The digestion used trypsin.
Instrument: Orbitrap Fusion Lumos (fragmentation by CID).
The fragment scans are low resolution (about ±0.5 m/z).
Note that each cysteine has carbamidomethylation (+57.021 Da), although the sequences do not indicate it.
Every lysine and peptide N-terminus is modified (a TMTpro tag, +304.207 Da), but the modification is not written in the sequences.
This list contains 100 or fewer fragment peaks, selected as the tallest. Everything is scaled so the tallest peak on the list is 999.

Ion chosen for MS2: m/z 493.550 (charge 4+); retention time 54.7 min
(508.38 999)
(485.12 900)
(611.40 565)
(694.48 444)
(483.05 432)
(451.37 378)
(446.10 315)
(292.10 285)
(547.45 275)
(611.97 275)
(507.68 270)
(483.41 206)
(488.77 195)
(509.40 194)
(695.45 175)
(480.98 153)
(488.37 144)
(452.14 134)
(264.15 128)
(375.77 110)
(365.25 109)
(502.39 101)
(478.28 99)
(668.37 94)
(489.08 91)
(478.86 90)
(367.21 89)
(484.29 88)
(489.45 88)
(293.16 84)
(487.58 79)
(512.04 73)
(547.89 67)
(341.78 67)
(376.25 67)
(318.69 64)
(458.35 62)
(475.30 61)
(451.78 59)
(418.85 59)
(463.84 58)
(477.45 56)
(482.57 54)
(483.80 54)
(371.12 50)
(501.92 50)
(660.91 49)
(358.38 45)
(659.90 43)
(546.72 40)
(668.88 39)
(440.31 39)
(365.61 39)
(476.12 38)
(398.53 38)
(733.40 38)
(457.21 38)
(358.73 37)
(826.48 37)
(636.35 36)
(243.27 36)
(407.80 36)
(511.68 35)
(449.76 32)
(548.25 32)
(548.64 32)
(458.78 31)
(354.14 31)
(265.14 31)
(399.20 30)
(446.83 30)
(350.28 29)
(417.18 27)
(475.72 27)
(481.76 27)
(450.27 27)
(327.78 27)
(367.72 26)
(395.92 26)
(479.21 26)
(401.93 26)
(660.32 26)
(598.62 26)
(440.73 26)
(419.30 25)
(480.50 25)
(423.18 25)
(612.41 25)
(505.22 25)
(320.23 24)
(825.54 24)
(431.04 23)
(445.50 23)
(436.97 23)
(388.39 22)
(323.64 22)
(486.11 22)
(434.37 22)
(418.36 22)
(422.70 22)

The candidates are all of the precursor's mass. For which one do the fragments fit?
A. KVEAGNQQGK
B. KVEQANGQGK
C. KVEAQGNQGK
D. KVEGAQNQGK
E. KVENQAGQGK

Answer: D

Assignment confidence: 0.99
Marked peaks: 375.77 is y4²⁺; 451.37 is y1; 483.41 is b3²⁺; 489.08 is prec-H2O⁴⁺; 508.38 is y2; 509.40 is y2 iso1; 547.45 is b5²⁺; 611.40 is b6²⁺; 636.35 is y3; 668.37 is b7²⁺